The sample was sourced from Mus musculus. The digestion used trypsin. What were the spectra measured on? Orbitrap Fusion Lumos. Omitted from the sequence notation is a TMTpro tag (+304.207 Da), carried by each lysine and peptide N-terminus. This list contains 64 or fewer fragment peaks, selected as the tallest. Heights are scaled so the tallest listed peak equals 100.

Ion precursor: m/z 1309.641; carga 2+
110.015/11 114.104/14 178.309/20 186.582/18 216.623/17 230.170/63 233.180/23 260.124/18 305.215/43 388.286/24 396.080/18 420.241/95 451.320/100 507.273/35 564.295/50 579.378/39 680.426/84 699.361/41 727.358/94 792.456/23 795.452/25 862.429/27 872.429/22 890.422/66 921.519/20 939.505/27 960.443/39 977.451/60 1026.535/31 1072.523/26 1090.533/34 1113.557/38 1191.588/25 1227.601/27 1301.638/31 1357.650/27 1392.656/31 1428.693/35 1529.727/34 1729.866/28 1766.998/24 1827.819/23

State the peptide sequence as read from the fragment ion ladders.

The precursor's neutral mass is 2617.267 Da, given m/z 1309.641 and charge 2+.

For the y series, read from the C-terminus and start from water plus a proton (19.018):
y1 451.320: +432.302 = K(+304.21)
y2 579.378: +128.058 = Q
y3 680.426: +101.048 = T
y4 795.452: +115.026 = D
y6 939.505: +144.053 = a mass that would fit G + S
y7 1026.535: +87.030 = S
y9 1227.601: +201.066 = a mass that would fit N + S
Delta (MH+ - last y): 1390.67 = an unresolved gap

b-ion series, N-terminus onward, starting at 1.007 (a proton):
b1 420.241: +419.234 = D with the terminal +304.21
b2 507.273: +87.032 = S
b3 564.295: +57.022 = G
b4 727.358: +163.063 = Y
b5 890.422: +163.064 = Y
b6 977.451: +87.029 = S
b7 1090.533: +113.082 = L/I
b8 1191.588: +101.055 = T

Across the two ladders, b 1191.588 to the complement of y 1227.601: 200.09 = a mass that would fit A + E

Sequence with mass gaps: DSGYYSLT<gap 200.09><gap 201.066>S<gap 144.053>DTQK. Leu and Ile weigh the same, so both are written L.

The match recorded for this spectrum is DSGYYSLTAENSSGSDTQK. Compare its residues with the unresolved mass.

200.09: AE, 200.080 by calculation
201.066: NS, 201.075 by calculation
144.053: GS, 144.053 by calculation
Calculated mass 2617.264 Da; observed 2617.267 Da.

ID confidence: confident
Labelled peaks: cleaved tag = 305.215; b1 = 420.241; y1 = 451.320; b2 = 507.273; b3 = 564.295; y2 = 579.378; y3 = 680.426; a4 = 699.361; b4 = 727.358; y4 = 795.452; a5 = 862.429; b5 = 890.422; y6 = 939.505; b6 = 977.451; y7 = 1026.535; b7-H2O = 1072.523; b7 = 1090.533; b8 = 1191.588; y9 = 1227.601